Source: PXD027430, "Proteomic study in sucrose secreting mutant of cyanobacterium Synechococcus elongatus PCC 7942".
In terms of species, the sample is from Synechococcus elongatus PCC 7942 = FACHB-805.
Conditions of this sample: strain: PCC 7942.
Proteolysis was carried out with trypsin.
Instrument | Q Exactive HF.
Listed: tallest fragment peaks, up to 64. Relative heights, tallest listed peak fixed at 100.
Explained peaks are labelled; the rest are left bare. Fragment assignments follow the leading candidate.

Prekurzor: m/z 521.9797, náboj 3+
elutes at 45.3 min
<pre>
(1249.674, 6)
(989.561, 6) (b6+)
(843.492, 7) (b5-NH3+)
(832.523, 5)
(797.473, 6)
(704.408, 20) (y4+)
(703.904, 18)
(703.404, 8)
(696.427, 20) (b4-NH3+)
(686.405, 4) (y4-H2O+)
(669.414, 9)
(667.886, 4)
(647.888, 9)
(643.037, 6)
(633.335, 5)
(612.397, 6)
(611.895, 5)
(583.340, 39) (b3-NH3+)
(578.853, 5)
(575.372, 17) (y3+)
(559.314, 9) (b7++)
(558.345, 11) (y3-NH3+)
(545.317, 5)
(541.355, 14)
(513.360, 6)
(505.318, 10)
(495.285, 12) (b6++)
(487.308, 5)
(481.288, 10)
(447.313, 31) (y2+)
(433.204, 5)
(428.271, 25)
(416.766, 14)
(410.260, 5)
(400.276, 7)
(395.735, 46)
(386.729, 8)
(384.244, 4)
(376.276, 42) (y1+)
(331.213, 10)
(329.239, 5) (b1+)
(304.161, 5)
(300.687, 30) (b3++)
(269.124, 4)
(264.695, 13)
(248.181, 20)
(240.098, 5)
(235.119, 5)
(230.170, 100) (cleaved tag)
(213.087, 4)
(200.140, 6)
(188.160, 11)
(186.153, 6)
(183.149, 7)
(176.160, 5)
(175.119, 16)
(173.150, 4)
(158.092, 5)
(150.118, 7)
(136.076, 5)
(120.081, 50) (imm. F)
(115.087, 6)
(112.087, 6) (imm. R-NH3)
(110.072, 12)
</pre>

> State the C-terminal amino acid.
K, lysine.

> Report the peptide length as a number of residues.
It contains 9 residues.

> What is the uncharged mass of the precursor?
It is 1562.917 Da, since (m/z − 1.00728) × 3 gives that value.

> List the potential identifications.
[TMT6plex]-VRDLFEQAK[TMT6plex]
Match confidence: very strong

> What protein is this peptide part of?
ATP-dependent zinc metalloprotease FtsH (ftsH, Q31NM5), residues 250 to 258 (other genes whose proteins hold it: 1).